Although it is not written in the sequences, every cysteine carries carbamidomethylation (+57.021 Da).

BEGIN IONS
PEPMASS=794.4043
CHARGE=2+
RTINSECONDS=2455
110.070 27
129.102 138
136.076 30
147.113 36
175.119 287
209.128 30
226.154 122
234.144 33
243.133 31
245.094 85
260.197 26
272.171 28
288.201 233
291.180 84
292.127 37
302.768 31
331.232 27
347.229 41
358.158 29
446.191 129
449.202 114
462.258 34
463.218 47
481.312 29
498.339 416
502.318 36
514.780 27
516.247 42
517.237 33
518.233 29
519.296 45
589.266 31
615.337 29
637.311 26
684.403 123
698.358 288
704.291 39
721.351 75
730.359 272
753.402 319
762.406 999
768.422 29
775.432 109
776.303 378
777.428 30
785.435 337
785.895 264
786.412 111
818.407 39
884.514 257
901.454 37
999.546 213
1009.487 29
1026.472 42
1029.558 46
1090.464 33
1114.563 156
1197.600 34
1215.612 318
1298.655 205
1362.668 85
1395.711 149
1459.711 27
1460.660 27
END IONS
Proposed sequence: KPM(ox)TDDVTGEPLIR (prob. 99%)
Formula: C67H114N18O24S
Error: -2.1 ppm
Matched intensity: 65%
Bond coverage: 10 of 13
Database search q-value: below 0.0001
Taxon: Drosophila melanogaster
Observed mass: 1586.794 Da
Residues the ladder does not order: V7-T8, G9-E10, P11-L12
Interpreted peaks:
175.119  y1
288.201  y2
498.339  y4
684.403  y6
884.514  y8
999.546  y9
1114.563  y10
1215.612  y11
1362.668  y12
1459.711  y13
730.359  y13++
226.154  b2
589.266  b5
704.291  b6
1090.464  b10
481.312  y4-NH3
768.422  y7-NH3
1197.600  y11-H2O
1298.655  y12-CH4SO
1395.711  y13-CH4SO
721.351  y13-H2O++
209.128  b2-NH3
1026.472  b10-CH4SO
698.358  b13-H2O++
762.406  prec-CH4SO++
785.895  prec-NH3++
245.094  PM(ox) internal

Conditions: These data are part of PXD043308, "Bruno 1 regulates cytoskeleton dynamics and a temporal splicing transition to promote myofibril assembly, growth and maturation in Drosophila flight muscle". The sample is from Drosophila melanogaster. The sample: material: flight muscle. The peptides result from digestion with trypsin. Instrument: Q Exactive HF (fragmentation by HCD).